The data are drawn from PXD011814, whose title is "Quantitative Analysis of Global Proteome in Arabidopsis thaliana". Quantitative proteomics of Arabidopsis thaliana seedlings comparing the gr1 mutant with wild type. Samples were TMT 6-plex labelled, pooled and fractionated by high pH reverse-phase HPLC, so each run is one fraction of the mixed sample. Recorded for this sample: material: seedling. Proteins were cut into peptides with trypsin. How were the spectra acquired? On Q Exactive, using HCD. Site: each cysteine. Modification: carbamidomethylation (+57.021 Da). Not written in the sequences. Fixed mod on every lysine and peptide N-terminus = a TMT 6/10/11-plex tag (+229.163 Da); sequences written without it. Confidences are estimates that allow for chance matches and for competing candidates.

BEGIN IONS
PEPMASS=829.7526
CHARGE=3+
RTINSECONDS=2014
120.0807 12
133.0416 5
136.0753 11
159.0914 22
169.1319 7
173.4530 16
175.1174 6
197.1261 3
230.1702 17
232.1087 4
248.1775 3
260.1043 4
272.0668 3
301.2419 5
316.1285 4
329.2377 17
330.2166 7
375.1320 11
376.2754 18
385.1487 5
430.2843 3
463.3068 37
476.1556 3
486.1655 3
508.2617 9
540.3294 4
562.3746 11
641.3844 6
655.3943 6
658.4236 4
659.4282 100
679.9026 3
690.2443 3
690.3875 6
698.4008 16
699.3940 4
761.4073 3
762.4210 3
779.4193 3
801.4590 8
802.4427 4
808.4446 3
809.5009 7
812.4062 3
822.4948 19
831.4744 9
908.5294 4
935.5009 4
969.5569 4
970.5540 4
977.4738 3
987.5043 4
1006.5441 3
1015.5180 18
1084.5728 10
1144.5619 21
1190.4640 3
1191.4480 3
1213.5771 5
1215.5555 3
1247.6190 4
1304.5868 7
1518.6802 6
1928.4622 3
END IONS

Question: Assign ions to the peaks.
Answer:
  120.0807 immonium F
  133.0416 immonium C(cam)
  136.0753 immonium Y
  159.0914 immonium W
  169.1319 int(PV-CO)
  197.1261 int(PV)
  230.1702 cleaved tag
  232.1087 int(CV-CO)
  260.1043 int(CV)
  301.2419 a1
  316.1285 int(WE)
  329.2377 b1
  330.2166 y4++
  375.1320 int(CVD)
  376.2754 y1
  463.3068 y2
  476.1556 int(WEC)
  540.3294 b3
  562.3746 y3
  641.3844 b4
  659.4282 y4
  698.4008 b5
  812.4062 b6-NH3
  822.4948 y5
  969.5569 y6
  970.5540 y6 13C
  1015.5180 b7
  1084.5728 y7
  1144.5619 b8
  1304.5868 b9
  1518.6802 b11

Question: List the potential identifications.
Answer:
1) VPNTGMWECVDFYPVSK (confidence 99%)